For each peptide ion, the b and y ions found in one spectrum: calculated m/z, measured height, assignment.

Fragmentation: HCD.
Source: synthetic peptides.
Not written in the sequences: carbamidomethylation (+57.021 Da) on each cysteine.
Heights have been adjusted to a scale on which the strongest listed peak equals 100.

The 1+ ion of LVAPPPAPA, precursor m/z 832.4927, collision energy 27
187.108|3.0 "y2"
355.198|3.0 "y4"
381.250|1.0 "b4"
452.250|23.0 "y5"
478.302|3.0 "b5"
549.303|100.0 "y6"
620.340|17.0 "y7"
646.392|9.0 "b7"

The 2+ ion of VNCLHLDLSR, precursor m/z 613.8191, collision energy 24
175.119|9.0 "y1"
214.119|22.0 "b2"
262.151|9.0 "y2"
370.706|8.0 "y6^2"
374.149|43.0 "b3"
375.235|36.0 "y3"
427.248|3.0 "y7^2"
487.233|12.0 "b4"
490.262|34.0 "y4"
507.263|76.0 "y8^2"
564.285|100.0 "y9^2"
603.346|58.0 "y5"
624.292|34.0 "b5"
737.376|22.0 "b6"
740.405|96.0 "y6"
852.403|23.0 "b7"
853.489|36.0 "y7"
965.487|7.0 "b8"
1013.520|35.0 "y8"
1052.519|4.0 "b9"
1127.563|3.0 "y9"

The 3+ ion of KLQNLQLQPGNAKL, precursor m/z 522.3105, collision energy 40
132.102|12.0 "y1"
242.186|7.0 "b2"
242.648|1.0 "b4^2"
260.197|21.0 "y2"
299.190|9.0 "b5^2"
300.179|13.0 "y6^2"
331.234|10.0 "y3"
363.219|4.0 "b6^2"
370.245|17.0 "b3"
419.761|1.0 "b7^2"
445.277|5.0 "y4"
484.288|44.0 "b4"
502.298|16.0 "y5"
597.372|36.0 "b5"
599.351|100.0 "y6"
725.430|34.0 "b6"
838.515|12.0 "b7"
840.494|4.0 "y8"

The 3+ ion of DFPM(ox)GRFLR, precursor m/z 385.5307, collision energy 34
175.119|37.9 "y1"
263.103|6.9 "b2"
324.701|17.2 "y5^2"
398.218|17.2 "y6^2"
435.271|6.9 "y3"
446.745|100.0 "y7^2"

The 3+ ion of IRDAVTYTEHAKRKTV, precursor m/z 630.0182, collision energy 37
110.071|89.0 "imm. H"
219.134|8.0 "y2"
270.192|9.0 "b2"
328.690|10.0 "b6^2"
385.219|11.0 "b3"
420.264|59.0 "y7^2"
456.257|12.0 "b4"
503.330|14.0 "y4"
535.309|17.0 "y9^2"
555.325|30.0 "b5"
593.796|16.0 "b10^2"
631.425|51.0 "y5"
656.373|54.0 "b6"
702.462|100.0 "y6"
771.413|12.0 "b13^2"
809.931|11.0 "y14^2"
819.436|27.0 "b7"
839.521|46.0 "y7"
920.484|16.0 "b8"
968.564|21.0 "y8"
1049.526|81.0 "b9"
1069.611|17.0 "y9"

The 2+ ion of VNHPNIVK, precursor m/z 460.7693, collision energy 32
147.113|49.0 "y1"
214.119|13.0 "b2"
246.181|16.0 "y2"
281.640|3.0 "b5^2"
285.684|1.0 "y5^2"
338.182|2.0 "b6^2"
351.178|42.0 "b3"
354.214|41.0 "y6^2"
359.265|4.0 "y3"
411.235|30.0 "y7^2"
473.308|12.0 "y4"
562.273|18.0 "b5"
570.361|100.0 "y5"
675.357|43.0 "b6"
707.420|24.0 "y6"
774.426|10.0 "b7"
821.463|7.0 "y7"

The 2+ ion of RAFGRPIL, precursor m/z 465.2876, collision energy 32
132.102|30.3 "y1"
228.146|14.3 "b2"
245.186|7.1 "y2"
294.672|100.0 "b5^2"
342.239|30.3 "y3"
343.198|8.9 "b6^2"
375.214|16.1 "b3"
399.740|44.7 "b7^2"
432.235|30.3 "b4"
555.361|17.9 "y5"
588.336|14.3 "b5"
685.389|3.6 "b6"
702.430|67.9 "y6"
773.467|91.1 "y7"

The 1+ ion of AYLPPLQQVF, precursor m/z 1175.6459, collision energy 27
235.108|1.0 "b2"
348.192|2.0 "b3"
445.245|2.0 "b4"
542.297|1.0 "b5"
655.381|2.0 "b6"
731.409|3.0 "y6"
783.440|10.0 "b7"
828.461|100.0 "y7"
911.499|8.0 "b8"
941.545|6.0 "y8"
1010.567|7.0 "b9"

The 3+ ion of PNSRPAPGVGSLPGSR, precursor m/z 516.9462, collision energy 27
175.119|2.0 "y1"
208.616|21.0 "y4^2"
212.103|4.0 "b2"
265.158|4.0 "y5^2"
312.167|4.0 "b6^2"
319.172|4.0 "y3"
360.693|3.0 "b7^2"
386.719|1.0 "y8^2"
389.204|20.0 "b8^2"
416.225|100.0 "y4"
438.738|22.0 "b9^2"
455.236|2.0 "b4"
463.756|11.0 "y10^2"
467.249|15.0 "b10^2"
510.765|25.0 "b11^2"
529.309|10.0 "y5"
567.307|9.0 "b12^2"
616.341|14.0 "y6"
623.326|14.0 "b6"
669.368|16.0 "y14^2"
673.363|52.0 "y7"
726.389|29.0 "y15^2"
772.431|3.0 "y8"
777.400|25.0 "b8"
829.453|6.0 "y9"
876.469|9.0 "b9"
926.505|1.0 "y10"
933.490|4.0 "b10"
1020.522|7.0 "b11"
1133.606|4.0 "b12"

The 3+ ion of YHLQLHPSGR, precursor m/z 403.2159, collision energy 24
175.119|2.0 "y1"
208.616|36.0 "y4^2"
232.140|2.0 "y2"
277.146|8.0 "y5^2"
301.130|44.0 "b2"
319.172|9.0 "y3"
333.688|5.0 "y6^2"
396.711|13.0 "b6^2"
397.717|7.0 "y7^2"
414.214|8.0 "b3"
416.225|100.0 "y4"
454.259|66.0 "y8^2"
522.789|19.0 "y9^2"
542.272|9.0 "b4"
553.284|14.0 "y5"
655.356|16.0 "b5"
666.368|12.0 "y6"
792.415|4.0 "b6"
794.427|3.0 "y7"

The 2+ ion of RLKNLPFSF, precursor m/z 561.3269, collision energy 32
166.086|62.0 "y1"
253.118|65.0 "y2"
270.192|5.0 "b2"
313.211|6.0 "b5^2"
361.737|25.0 "b6^2"
398.287|10.0 "b3"
400.187|7.0 "y3"
435.271|47.0 "b7^2"
478.787|40.0 "b8^2"
497.239|41.0 "y4"
512.330|26.0 "b4"
610.324|11.0 "y5"
625.414|100.0 "b5"
722.467|7.0 "b6"
869.536|49.0 "b7"

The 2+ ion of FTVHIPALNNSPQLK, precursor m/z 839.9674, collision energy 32
147.113|5.0 "y1"
249.123|3.0 "b2"
260.197|4.0 "y2"
457.259|17.0 "y8^2"
485.251|46.0 "b4"
485.308|12.0 "y4"
497.279|1.0 "b9^2"
541.304|2.0 "y10^2"
572.340|6.0 "y5"
597.817|2.0 "b11^2"
598.335|29.0 "b5"
666.375|3.0 "y12^2"
686.383|3.0 "y6"
710.373|1.0 "b13^2"
715.909|1.0 "y13^2"
800.426|5.0 "y7"
879.509|2.0 "b8"
913.510|5.0 "y8"
984.547|3.0 "y9"
1081.600|100.0 "y10"
1107.595|1.0 "b10"
1194.684|13.0 "y11"
1331.743|3.0 "y12"
1419.738|1.0 "b13"